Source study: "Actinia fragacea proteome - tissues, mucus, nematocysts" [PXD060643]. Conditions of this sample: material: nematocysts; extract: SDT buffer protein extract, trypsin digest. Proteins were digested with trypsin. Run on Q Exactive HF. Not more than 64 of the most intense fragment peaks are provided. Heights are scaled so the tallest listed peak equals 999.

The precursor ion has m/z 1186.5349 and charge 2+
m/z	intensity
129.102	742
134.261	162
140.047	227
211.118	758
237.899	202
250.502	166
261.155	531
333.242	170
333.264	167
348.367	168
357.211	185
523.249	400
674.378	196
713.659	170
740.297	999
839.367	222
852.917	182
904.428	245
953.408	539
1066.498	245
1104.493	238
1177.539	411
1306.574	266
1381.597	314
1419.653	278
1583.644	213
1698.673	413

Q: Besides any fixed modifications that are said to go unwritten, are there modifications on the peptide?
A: Yes. The peptide carries the following: carbamidomethylation on C17.

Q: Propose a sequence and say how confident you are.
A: LKDFGLDDSGEEINVGC(+57.02)FDNK (prob. 99%)

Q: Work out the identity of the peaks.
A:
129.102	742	y1-H2O
134.261	162	?
140.047	227	?
211.118	758	?
237.899	202	?
250.502	166	?
261.155	531	y2
333.242	170	?
333.264	167	?
348.367	168	?
357.211	185	b3
523.249	400	y4
674.378	196	b6
713.659	170	?
740.297	999	y6
839.367	222	y7
852.917	182	?
904.428	245	b8
953.408	539	y8
1066.498	245	y9
1104.493	238	?
1177.539	411	b11
1306.574	266	b12
1381.597	314	y12
1419.653	278	b13
1583.644	213	y14
1698.673	413	y15